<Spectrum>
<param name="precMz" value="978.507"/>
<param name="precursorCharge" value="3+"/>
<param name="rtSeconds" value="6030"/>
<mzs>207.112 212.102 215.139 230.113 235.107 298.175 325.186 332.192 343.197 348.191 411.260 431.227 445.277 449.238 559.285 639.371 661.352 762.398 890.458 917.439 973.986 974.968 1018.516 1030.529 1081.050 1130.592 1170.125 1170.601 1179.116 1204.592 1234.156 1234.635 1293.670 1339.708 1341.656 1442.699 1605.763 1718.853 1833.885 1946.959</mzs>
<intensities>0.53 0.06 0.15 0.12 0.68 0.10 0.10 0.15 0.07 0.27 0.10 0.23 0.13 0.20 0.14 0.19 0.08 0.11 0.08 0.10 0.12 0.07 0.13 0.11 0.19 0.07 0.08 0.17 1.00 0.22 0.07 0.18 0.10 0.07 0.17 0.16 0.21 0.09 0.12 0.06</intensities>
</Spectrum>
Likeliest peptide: SFLTQPVTLLDIYTHWQQTSELGQK, very high
Modified residues: none
Calculated mass: 2932.4971 Da
Explained intensity: 96%
Backbone bonds with an ion: 20 of 24
Protein: Treacle protein (Tcof1, O08784)
Protein positions: 38-62
Assigned peaks: 1179.116: y20^2+, 235.107: b2, 207.112: a2, 348.191: b3, 431.227: b4-18, 1204.592: y10, 1605.763: y13, 449.238: b4, 639.371: int PVTLLD, 1081.050: y18^2+, 1234.635: y21-17^2+, 1170.601: y20-17^2+, 1341.656: y11, 1442.699: y12, 332.192: y3, 215.139: int LT, 559.285: b5-18, 445.277: y4, 1018.516: y9, 230.113: int TQ, 973.986: y16^2+, 1833.885: y15, 1030.529: y17^2+, 762.398: y7, 917.439: y15^2+, 298.175: int PVT, 1293.670: y22^2+, 325.186: int QPV, 411.260: int PVTL, 1718.853: y14, 890.458: y8, 661.352: y6, 343.197: int LTQ, 1130.592: y19^2+, 212.102: int TQ-18, 1946.959: y16

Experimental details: Sample species: Mus musculus. The proteins had been digested by trypsin. Acquisition: HCD on Q Exactive HF-X.